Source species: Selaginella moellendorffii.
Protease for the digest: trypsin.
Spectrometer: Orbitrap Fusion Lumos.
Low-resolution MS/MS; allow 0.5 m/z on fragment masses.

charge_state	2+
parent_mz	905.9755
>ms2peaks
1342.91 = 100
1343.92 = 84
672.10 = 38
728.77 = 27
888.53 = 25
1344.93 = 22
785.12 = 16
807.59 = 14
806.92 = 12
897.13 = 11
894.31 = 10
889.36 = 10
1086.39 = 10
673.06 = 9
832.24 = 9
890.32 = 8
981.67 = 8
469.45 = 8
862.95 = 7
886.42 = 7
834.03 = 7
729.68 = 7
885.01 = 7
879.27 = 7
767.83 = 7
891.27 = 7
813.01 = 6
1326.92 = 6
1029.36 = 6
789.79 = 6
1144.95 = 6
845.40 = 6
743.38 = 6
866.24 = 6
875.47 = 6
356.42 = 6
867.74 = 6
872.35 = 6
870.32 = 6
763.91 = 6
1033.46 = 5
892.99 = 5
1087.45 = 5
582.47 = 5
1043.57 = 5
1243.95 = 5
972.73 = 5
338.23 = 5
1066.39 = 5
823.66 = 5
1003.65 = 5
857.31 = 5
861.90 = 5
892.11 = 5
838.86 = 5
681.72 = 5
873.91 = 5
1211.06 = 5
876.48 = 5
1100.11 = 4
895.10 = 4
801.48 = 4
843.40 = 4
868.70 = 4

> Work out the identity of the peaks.
- 582.47: y4
- 867.74: y7 +GEV
- 981.67: y8 +N
- 672.10: y11^2 +PTY
- 728.77: y12^2 +L
- 785.12: y13^2 +L
- 356.42: b3 +EIL
- 1342.91: b12 or y11
- 897.13: precursor-18^2

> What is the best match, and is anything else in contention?
EILLPTYNGEVLM[Oxidation]FR 99%

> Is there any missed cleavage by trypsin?
None present.

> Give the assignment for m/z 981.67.
For m/z 981.67, the assignment is y8: the last 8 residues (NGEVLMFR), charge 1+.